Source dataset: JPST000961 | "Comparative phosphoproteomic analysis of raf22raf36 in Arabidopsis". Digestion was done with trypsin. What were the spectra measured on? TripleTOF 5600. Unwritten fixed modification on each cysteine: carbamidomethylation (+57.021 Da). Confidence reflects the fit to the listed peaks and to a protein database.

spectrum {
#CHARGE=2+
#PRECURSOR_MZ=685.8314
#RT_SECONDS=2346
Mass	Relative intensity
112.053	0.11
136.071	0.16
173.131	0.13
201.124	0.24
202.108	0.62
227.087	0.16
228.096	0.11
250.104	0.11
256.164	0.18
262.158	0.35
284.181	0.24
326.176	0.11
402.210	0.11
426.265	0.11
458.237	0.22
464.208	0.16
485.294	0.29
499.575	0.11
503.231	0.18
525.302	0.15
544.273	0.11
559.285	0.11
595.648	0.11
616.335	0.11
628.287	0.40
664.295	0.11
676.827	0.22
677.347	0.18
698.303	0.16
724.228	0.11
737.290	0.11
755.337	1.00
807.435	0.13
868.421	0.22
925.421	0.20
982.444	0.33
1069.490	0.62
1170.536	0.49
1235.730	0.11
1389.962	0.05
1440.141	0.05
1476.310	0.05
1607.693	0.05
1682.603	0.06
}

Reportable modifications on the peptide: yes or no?
Modifications to report: none.

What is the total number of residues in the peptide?
Number of residues: 14.

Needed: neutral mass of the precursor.
The m/z less the proton mass (1.00728), all multiplied by 2, is 1369.648 Da.

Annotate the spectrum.
464.208 is y4; 698.303 is y6 +AY; 755.337 is y7 +G; 868.421 is y8 +L; 925.421 is y9 +G; 982.444 is y10 +G; 1069.490 is y11 +S; 1170.536 is y12 +T; 201.124 is b2 +SL; 616.335 is b7; 173.131 is a2; 676.827 is parent-H2O(2+)

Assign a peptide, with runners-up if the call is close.
* SLTSGGLGAYSDSR (very strong)